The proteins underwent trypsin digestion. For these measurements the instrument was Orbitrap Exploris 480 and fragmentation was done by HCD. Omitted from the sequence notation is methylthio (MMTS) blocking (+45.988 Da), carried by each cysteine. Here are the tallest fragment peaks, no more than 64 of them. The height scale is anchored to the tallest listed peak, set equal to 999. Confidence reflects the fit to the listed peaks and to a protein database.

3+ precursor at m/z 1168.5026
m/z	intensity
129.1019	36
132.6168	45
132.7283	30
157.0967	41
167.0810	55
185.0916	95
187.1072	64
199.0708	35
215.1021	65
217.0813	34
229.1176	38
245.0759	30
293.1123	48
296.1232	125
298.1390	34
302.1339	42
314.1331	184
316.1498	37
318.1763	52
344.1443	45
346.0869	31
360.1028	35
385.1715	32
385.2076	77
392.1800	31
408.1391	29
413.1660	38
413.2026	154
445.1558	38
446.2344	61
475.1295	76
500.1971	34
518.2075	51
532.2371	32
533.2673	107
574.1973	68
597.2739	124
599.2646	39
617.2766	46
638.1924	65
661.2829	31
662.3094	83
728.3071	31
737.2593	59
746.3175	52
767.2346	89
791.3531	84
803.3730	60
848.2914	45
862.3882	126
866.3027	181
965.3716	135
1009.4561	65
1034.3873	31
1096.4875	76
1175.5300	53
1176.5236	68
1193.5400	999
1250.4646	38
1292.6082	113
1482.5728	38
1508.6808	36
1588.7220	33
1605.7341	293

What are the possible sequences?
VDDDEYEVSESVDVESTPSEVPSFAEESGAGNK (0.99)

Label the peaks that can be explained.
129.1019 is y1-H2O; 157.0967 is int(PS-CO); 167.0810 is int(PS-H2O); 185.0916 is int(PS); 187.1072 is a2; 199.0708 is int(SE-H2O); 215.1021 is b2; 217.0813 is int(SE); 229.1176 is int(EV); 245.0759 is int(DE); 293.1123 is int(EY); 296.1232 is int(PSE-H2O); 298.1390 is int(EVS-H2O); 302.1339 is a3; 314.1331 is int(PSE); 316.1498 is int(EVS); 318.1763 is y3; 344.1443 is int(DVE); 346.0869 is int(DDD); 360.1028 is int(DDE); 392.1800 is int(YEV); 408.1391 is int(DEY); 413.2026 is int(PSEV); 445.1558 is b4; 446.2344 is y5; 475.1295 is int(DDDE); 532.2371 is int(PSFAE); 533.2673 is y6; 574.1973 is b5; 597.2739 is y12++; 661.2829 is int(PSFAEE); 662.3094 is y7; 737.2593 is b6; 791.3531 is y8; 803.3730 is y16++; 848.2914 is b7-H2O; 862.3882 is y9; 866.3027 is b7; 965.3716 is b8; 1009.4561 is y10; 1034.3873 is b9-H2O; 1096.4875 is y11; 1175.5300 is y12-H2O; 1176.5236 is y12-NH3; 1193.5400 is y12; 1250.4646 is b11-H2O; 1292.6082 is y13; 1482.5728 is b13; 1508.6808 is y15; 1588.7220 is y16-NH3; 1605.7341 is y16